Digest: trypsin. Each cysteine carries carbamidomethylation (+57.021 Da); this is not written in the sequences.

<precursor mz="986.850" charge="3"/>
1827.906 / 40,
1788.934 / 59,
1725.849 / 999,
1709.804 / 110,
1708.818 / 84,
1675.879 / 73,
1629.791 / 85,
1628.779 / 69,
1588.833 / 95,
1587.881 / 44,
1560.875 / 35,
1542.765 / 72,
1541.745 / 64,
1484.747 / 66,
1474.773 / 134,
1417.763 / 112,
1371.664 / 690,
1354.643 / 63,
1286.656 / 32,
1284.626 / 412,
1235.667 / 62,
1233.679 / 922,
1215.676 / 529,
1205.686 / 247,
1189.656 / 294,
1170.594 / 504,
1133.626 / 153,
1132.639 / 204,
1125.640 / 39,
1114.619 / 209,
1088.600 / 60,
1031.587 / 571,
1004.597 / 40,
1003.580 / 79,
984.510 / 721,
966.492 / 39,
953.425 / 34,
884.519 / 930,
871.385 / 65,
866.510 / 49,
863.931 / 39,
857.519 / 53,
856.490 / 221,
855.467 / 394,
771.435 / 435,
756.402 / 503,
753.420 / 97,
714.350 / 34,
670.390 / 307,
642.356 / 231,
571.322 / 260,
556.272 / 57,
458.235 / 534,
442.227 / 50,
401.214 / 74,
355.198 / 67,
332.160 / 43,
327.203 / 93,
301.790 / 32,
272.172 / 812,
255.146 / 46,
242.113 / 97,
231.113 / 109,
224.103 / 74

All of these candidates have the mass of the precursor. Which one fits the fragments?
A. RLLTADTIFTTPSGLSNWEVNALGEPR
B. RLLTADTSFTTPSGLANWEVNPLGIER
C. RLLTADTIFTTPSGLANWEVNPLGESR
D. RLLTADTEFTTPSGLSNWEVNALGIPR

A. Counting the matched b and y ions gives 25 for A, 2 for B, 14 for C and 4 for D.

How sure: 99%
Fragment ions:
ion	m/z
y2	272.172
y3	401.214
y4	458.235
y5	571.322
y6	642.356
y7	756.402
y8	855.467
y9	984.510
y10	1170.594
y11	1284.626
y12	1371.664
y13	1484.747
y14	1541.745
y15	1628.779
y16	1725.849
b6	670.390
b7	771.435
b8	884.519
b9	1031.587
b10	1132.639
b11	1233.679
b13	1417.763
b14	1474.773
b15	1587.881
b17	1788.934
y2-17	255.146
y9-18	966.492
y12-17	1354.643
y16-17	1708.818
b7-18	753.420
b8-18	866.510
b10-18	1114.619
b11-18	1215.676
a11	1205.686
int(PSG-18)	224.103
int(PSG)	242.113
int(PSGL)	355.198
int(PSGLS)	442.227
int(PSGLSN)	556.272
y15 M+1	1629.791